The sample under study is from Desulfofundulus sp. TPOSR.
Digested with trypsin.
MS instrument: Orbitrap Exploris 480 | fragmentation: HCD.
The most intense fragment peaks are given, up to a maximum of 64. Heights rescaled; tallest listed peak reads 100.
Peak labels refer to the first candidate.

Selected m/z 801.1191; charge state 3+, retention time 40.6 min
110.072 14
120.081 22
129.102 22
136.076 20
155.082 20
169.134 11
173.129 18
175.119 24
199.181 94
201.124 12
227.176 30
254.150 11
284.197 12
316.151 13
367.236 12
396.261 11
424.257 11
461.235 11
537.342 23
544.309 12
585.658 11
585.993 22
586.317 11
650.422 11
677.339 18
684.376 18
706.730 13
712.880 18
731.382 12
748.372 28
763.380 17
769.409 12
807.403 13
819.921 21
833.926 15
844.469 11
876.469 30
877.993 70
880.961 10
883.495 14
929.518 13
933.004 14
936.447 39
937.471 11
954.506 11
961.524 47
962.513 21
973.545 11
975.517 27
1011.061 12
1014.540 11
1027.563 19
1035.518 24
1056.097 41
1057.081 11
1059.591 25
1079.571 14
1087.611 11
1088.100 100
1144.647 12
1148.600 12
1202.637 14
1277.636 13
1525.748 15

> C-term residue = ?
It is arginine (R).

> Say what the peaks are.
110.07 [imm. H]; 155.08 [int GP]; 175.12 [y1+]; 199.18 [a2+]; 227.18 [b2+]; 254.15 [int GPV]; 284.20 [b3+]; 367.24 [int IGPV]; 537.34 [b6+]; 650.42 [b7+]; 677.34 [y6+]; 684.38 [y7-CH4SO+]; 731.38 [y14-CH4SO++]; 748.37 [y7+]; 763.38 [y14++]; 819.92 [y15++]; 844.47 [y16-CH4SO++]; 876.47 [y16++]; 929.52 [y18-CH4SO++]; 933.00 [y17++]; 961.52 [y18++]; 975.52 [y9+]; 1011.06 [y19++]; 1027.56 [b20-NH3++]; 1056.10 [y21-CH4SO++]; 1059.59 [y20++]; 1079.57 [y21-NH3++]; 1088.10 [y21++]; 1144.65 [y22++]; 1202.64 [y11+]; 1525.75 [y14+]

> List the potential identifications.
IIGPVGLLIGEHNINIAAM[Oxidation]QVGR [99%]

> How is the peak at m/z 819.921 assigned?
That's y15++ at m/z 819.921, in other words the last 15 residues (IGEHNINIAAMQVGR), charge 2+.